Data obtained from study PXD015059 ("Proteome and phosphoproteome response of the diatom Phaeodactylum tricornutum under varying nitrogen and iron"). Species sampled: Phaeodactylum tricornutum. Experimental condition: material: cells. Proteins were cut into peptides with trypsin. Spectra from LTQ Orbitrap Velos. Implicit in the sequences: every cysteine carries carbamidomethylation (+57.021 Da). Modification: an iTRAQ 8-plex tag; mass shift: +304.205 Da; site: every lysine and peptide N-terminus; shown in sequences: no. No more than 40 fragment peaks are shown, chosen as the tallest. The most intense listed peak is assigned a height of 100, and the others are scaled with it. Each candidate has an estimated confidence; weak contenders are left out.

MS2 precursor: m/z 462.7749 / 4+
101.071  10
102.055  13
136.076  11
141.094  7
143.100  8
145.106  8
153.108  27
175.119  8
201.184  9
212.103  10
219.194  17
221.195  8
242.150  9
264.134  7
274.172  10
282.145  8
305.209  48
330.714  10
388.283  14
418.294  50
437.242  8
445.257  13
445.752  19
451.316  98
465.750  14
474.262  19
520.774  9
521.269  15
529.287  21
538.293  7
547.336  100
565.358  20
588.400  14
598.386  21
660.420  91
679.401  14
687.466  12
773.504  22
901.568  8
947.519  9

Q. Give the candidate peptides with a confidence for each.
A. IELLQGPNNNK
Confidence: 0.99

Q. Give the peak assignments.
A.
imm(Q) 101.07
imm(E) 102.06
internal PN 212.10
internal LQ 242.15
whole tag 305.21
b1 418.29
y5-NH3^2 437.24
y5^2 445.75
y1 451.32
y6-NH3^2 465.75
y6^2 474.26
y7^2 538.29
b2 547.34
y2 565.36
b3 660.42
y3 679.40
b4 773.50
b5 901.57
y6 947.52

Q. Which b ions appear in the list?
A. b1, b2, b3, b4 and b5.